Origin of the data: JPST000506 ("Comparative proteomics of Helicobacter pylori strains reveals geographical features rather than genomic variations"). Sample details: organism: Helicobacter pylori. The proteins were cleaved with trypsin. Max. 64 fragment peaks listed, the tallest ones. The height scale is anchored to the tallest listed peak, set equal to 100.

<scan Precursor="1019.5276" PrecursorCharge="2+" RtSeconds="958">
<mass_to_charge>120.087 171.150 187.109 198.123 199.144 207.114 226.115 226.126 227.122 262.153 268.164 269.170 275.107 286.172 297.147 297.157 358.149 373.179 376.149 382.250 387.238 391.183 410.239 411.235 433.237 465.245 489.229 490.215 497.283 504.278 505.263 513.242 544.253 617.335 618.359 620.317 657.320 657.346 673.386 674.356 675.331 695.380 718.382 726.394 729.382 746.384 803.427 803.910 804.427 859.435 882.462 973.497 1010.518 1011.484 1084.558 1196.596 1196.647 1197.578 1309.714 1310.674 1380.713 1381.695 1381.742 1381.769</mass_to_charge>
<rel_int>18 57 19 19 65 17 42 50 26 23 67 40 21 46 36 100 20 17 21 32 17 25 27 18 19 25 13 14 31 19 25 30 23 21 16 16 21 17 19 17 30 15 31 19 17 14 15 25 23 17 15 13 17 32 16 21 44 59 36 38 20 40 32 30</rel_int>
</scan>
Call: VVSFPQALSVEYTLLEDK
Assignment confidence: 0.90
Modified residues: none | Calculated monoisotopic mass: 2037.0670 Da | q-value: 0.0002 | Measured neutral mass: 2037.041 Da | Residues the ladder does not order: P5-Q6, S9-V10, E11-L15, E16-K18
What each peak is: 171.150: a2, 199.144: b2, 268.164: b3-H2O, 286.172: b3, 297.157: int. PQA, 373.179: y3-H2O, 391.183: y3, 410.239: int. PQAL, 433.237: b4, 729.382: b7, 746.384: y13-NH3(2+), 803.427: y14(2+), 1010.518: y8, 1196.596: y10, 1309.714: y11, 1380.713: y12